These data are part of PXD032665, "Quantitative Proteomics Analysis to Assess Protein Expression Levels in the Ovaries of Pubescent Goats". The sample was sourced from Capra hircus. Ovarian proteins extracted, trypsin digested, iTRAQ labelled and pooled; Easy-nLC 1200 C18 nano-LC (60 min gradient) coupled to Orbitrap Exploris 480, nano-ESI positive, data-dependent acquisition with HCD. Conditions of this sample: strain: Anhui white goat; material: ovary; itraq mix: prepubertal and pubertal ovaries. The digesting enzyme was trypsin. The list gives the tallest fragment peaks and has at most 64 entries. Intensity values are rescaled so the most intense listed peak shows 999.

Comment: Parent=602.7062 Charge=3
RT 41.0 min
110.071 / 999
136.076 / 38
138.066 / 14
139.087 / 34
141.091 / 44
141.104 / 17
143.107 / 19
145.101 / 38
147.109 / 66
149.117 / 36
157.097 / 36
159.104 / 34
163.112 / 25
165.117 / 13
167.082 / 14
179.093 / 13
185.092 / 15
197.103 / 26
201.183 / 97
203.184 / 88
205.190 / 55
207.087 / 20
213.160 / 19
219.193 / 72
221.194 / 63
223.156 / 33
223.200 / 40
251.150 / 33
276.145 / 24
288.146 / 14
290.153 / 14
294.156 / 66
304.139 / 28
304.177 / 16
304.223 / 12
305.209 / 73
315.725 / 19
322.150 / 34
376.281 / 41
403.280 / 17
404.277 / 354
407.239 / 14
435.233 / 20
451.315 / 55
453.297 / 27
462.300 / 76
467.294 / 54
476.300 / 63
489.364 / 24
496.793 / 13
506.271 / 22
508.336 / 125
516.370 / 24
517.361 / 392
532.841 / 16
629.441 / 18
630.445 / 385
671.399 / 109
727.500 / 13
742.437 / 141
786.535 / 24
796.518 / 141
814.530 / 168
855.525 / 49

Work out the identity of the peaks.
y1 at 451.315, y2 at 508.336, y3 at 671.399, y4 at 742.437, y5 at 855.525, y6 2+ at 496.793, b1 at 404.277, b2 at 517.361, b3 at 630.445, b4 at 727.500, b5 at 814.530, b6 2+ at 476.300, b7 2+ at 532.841, b5-H2O at 796.518, b6-H2O 2+ at 467.294, a1 at 376.281, a2 at 489.364, a5 at 786.535, internal PS-CO at 157.097, internal PS-H2O at 167.082, internal PS at 185.092, internal HL-CO at 223.156, internal HL at 251.150, internal PSH-H2O at 304.139, internal PSH at 322.150, internal IPSH at 435.233, internal PSHLA at 506.271, imm H at 110.071, imm Y at 136.076, tag ion at 305.209

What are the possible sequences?
* (itraq8)-VIIPSHLAYGK(itraq8) - 0.99

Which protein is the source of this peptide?
peptidylprolyl isomerase (A0A8C2NF39), residues 273 to 283; it is shared, with other genes numbering 3.